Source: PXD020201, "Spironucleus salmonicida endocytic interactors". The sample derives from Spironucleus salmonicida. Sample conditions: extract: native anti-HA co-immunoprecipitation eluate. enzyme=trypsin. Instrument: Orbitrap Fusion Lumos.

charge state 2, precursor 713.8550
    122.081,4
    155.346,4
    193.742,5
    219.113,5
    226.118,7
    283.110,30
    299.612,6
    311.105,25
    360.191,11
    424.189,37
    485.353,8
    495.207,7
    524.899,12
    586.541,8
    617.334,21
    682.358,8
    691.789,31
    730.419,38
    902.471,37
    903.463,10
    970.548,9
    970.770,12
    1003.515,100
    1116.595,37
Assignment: M[Oxidation]YITGDIGGTNLR
Assignment confidence: 0.90
Runners-up: none
Mods: oxidation on M1
Calculated mass: 1425.6922 Da
Mass error: +2.3 ppm
Intensity explained: 72%
Bond coverage: 5 of 12
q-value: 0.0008
Stretches of unproven order: M1-Y2, G5-D6, G8-R13
Annotation: 1003.52 -> y10 | 730.42 -> y7 | 902.47 -> y9 | 424.19 -> b3 | 1116.60 -> y11 | 283.11 -> a2 | 311.11 -> b2 | 617.33 -> y6 | 360.19 -> b3-CH4SO